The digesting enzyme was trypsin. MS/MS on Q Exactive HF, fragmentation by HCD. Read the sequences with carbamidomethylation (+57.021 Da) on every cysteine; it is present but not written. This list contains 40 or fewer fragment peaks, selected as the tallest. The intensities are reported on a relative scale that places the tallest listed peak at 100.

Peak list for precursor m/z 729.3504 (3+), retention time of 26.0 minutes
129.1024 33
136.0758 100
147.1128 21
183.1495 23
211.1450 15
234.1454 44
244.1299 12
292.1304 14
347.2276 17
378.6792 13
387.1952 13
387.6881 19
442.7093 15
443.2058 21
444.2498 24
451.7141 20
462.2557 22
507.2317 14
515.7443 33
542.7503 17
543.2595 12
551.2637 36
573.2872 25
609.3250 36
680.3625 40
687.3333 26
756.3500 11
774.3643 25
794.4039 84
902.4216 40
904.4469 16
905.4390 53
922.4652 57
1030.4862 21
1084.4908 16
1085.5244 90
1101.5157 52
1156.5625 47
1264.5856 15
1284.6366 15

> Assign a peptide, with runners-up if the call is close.
- KDTVENSQQAYQNAFDISK	0.99

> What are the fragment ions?
129.1024 -> y1-H2O+, 136.0758 -> immonium Y, 147.1128 -> y1+, 234.1454 -> y2+, 244.1299 -> b2+, 292.1304 -> int YQ, 347.2276 -> y3+, 378.6792 -> b7-H2O++, 387.6881 -> b7++, 442.7093 -> b8-H2O++, 443.2058 -> b8-NH3++, 444.2498 -> b4+, 451.7141 -> b8++, 462.2557 -> y4+, 507.2317 -> b9-NH3++, 515.7443 -> b9++, 542.7503 -> b10-NH3++, 551.2637 -> b10++, 573.2872 -> b5+, 609.3250 -> y5+, 680.3625 -> y6+, 687.3333 -> b6+, 756.3500 -> b7-H2O+, 774.3643 -> b7+, 794.4039 -> y7+, 902.4216 -> b8+, 904.4469 -> y8-H2O+, 905.4390 -> y8-NH3+, 922.4652 -> y8+, 1030.4862 -> b9+, 1084.4908 -> b10-NH3+, 1085.5244 -> y9+, 1101.5157 -> b10+, 1156.5625 -> y10+, 1264.5856 -> b11+, 1284.6366 -> y11+